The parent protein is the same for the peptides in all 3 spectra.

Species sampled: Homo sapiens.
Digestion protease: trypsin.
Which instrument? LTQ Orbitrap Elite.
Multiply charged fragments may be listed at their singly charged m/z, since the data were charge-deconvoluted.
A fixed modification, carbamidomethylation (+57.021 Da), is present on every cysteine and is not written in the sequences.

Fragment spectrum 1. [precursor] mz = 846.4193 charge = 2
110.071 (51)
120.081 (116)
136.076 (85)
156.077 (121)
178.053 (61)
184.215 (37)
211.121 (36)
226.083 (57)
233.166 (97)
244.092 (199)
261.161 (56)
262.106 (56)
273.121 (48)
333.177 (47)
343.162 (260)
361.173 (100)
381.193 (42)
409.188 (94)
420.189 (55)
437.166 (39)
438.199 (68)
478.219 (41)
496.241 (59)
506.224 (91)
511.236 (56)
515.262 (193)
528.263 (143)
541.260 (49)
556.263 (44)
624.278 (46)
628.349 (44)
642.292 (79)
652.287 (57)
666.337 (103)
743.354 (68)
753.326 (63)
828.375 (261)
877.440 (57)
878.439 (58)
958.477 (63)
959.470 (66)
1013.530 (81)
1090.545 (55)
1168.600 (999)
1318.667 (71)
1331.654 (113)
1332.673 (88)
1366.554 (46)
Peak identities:
  156.077 y1+ +H
  515.262 y4+ +PYV
  628.349 y5+ +L
  958.477 y8+ +SQD
  1168.600 y10+ +PL
  1331.654 y11+ +Y
  666.337 y11++
  262.106 b3+ +SSS
  361.173 b4+ +V
  244.092 b3-H2O+
  343.162 b4-H2O+
  506.224 b5-H2O+
  333.177 a4+
  541.260 internal PLSQD
  110.071 Imm-H
  136.076 Imm-Y
Likeliest peptide: SSSVYPLSQDLPYVH
Reliability: high

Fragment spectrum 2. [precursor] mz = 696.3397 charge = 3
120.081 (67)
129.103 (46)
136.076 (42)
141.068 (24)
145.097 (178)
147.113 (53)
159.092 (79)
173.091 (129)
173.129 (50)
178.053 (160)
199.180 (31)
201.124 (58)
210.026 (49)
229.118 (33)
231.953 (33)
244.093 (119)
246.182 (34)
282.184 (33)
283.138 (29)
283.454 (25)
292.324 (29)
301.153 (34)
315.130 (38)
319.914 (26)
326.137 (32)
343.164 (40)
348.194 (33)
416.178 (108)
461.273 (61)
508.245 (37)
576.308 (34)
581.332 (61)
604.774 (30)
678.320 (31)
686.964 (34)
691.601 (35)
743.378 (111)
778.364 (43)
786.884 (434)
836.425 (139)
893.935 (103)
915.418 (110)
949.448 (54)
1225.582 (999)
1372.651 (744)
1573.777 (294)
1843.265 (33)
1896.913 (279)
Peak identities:
  147.113 y1+ +K
  246.182 y2+ +V
  461.273 y4+ +SQ
  778.364 y7+ +SDD
  915.418 y8+ +H
  1225.582 y11+ +PNV
  1372.651 y12+ +F
  743.378 y13++ +I
  786.884 y14++ +S
  836.425 y15++ +V
  893.935 y16++ +D
  173.091 b2+ +TA
  301.153 b3+ +Q
  416.178 b4+ +D
  129.103 y1-H2O+
  678.320 y12-NH3++
  1896.913 y17-H2O+
  949.448 y17-NH3++
  283.138 b3-H2O+
  145.097 a2+
  173.129 internal SI-CO
  201.124 internal SI
  244.093 internal QD
  315.130 internal AQD
  343.164 internal QDV
  348.194 internal SIF
  120.081 Imm-F
Likeliest peptide: TAQDVSIFPNVHSDDSQVK
Reliability: high

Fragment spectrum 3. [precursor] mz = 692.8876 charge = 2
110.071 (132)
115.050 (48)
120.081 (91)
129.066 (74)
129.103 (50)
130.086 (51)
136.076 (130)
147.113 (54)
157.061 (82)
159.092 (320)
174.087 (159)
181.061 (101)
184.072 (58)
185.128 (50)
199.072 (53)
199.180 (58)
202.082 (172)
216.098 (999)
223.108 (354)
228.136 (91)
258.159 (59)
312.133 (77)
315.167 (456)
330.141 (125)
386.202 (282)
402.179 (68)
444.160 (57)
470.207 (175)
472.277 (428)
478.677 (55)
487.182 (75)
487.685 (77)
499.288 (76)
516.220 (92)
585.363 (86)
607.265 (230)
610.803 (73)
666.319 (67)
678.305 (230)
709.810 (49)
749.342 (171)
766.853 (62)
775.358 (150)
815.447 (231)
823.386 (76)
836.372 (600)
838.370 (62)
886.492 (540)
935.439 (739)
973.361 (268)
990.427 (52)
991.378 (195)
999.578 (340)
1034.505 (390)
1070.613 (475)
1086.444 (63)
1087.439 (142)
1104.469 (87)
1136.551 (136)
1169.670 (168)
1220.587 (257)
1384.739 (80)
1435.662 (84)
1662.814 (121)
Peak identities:
  147.113 y1+ +K
  472.277 y4+ +PLD
  585.363 y5+ +L
  815.447 y7+ +TE
  886.492 y8+ +A
  999.578 y9+ +I
  1070.613 y10+ +A
  1169.670 y11+ +V
  216.098 b2+ +SQ
  315.167 b3+ +V
  386.202 b4+ +A
  499.288 b5+ +I
  129.103 y1-H2O+
  130.086 y1-NH3+
  199.072 b2-NH3+
Likeliest peptide: SQVAIATELPLDK
Reliability: high

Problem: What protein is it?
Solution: WD repeat and coiled-coil-containing protein (WDCP, Q9H6R7).

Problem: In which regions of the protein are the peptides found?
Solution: TAQDVSIFPNVHSDDSQVK (132-150), SQVAIATELPLDK (215-227), SSSVYPLSQDLPYVH (588-602).

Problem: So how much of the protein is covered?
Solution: They cover 47 of 721 residues (7%).